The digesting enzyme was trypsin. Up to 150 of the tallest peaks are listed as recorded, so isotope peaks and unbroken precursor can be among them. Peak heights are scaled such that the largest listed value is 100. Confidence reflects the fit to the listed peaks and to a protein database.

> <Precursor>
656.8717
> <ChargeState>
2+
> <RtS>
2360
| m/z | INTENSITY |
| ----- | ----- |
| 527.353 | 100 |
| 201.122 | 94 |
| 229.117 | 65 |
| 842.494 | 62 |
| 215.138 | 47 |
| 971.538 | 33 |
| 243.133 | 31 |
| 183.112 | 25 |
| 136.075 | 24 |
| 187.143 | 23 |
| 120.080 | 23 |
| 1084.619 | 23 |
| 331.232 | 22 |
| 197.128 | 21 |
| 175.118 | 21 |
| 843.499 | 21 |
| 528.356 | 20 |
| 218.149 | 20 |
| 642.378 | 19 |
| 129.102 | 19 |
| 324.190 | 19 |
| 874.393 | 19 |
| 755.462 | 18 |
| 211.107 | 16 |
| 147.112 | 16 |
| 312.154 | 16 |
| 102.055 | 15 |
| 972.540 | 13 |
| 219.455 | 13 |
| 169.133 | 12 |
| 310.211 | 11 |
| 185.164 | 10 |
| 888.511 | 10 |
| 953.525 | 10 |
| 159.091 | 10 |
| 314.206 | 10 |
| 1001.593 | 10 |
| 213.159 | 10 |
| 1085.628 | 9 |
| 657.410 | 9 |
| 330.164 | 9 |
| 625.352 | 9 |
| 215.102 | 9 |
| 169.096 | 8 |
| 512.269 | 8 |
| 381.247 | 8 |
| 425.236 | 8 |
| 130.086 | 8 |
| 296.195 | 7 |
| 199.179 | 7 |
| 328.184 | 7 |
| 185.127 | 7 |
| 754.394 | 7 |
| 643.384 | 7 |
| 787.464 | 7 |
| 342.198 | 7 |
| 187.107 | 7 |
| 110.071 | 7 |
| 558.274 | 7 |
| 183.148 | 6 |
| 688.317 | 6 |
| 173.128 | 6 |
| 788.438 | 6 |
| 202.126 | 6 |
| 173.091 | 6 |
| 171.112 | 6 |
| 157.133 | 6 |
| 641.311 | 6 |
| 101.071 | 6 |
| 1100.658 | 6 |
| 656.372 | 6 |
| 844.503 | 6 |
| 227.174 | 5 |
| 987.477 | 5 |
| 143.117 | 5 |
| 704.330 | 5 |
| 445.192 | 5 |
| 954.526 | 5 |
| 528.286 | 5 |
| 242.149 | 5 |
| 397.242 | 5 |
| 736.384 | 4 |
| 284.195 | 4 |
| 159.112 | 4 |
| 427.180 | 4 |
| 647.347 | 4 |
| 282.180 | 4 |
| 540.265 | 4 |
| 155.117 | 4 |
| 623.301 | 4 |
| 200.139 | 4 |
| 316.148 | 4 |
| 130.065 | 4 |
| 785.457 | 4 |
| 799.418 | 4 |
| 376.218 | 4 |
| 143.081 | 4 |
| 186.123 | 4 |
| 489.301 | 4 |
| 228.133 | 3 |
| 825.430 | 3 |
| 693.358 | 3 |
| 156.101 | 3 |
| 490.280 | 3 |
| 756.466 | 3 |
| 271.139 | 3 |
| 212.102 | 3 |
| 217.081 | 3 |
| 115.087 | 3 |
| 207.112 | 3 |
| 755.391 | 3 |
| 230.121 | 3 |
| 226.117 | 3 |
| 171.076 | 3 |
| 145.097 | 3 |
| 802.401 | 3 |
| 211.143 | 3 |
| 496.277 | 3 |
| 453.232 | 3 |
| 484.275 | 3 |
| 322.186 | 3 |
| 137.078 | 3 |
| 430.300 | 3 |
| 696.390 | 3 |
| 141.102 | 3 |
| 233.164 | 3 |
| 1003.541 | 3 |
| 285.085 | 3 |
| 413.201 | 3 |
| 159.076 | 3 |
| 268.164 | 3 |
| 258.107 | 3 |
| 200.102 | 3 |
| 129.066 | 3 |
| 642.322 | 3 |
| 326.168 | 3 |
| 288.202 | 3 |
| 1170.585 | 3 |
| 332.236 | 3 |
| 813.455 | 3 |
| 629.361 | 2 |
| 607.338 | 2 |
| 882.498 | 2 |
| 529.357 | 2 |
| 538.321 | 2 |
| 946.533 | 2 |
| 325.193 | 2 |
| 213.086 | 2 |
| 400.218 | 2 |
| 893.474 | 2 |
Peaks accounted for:
- y1 +K, 147.112
- y2 +A, 218.149
- y3 +I, 331.232
- y4 +V, 430.300
- y5 +P, 527.353
- y6 +D, 642.378
- y7 +L, 755.462
- y8 +S, 842.494
- y9 +E, 971.538
- y10 +L, 1084.619
- b2 +EV, 229.117
- b3 +L, 342.198
- b5 +ES, 558.274
- y1-H2O, 129.102
- y1-NH3, 130.086
- y2-H2O, 200.139
- y6-NH3, 625.352
- y9-H2O, 953.525
- b2-H2O, 211.107
- b3-H2O, 324.190
- b4-H2O, 453.232
- b5-H2O, 540.265
- a1, 102.055
- a2, 201.122
- a3, 314.206
- int IA-CO, 157.133
- int PV-CO, 169.133
- int IA, 185.127
- int VL-CO, 185.164
- int PV, 197.128
- int DP, 213.086
- int VL, 213.159
- int LE-CO, 215.138
- int ES, 217.081
- int LE, 243.133
- int VIA, 284.195
- int PVI, 310.211
- int DPV, 312.154
- int SLD, 316.148
- int LDP, 326.168
- int LES, 330.164
- int PVIA, 381.247
- int SLDP, 413.201
- int LDPV, 425.236
- int ESLD, 445.192
- a2 iso1, 202.126
- b2 iso1, 230.121
- b3-H2O iso1, 325.193
- y3 iso1, 332.236
- y5 iso1, 528.356
- y5 iso2, 529.357
- y6 iso1, 643.384
- y7 iso1, 756.466
- y8 iso1, 843.499
- y8 iso2, 844.503
- y9-H2O iso1, 954.526
- y9 iso1, 972.540
- y10 iso1, 1085.628
Best hit: EVLESLDPVIAK 0.99
Mods: none | Molecular formula: C59H101N13O20 | Error: +0.2 ppm | Explained intensity: 64% | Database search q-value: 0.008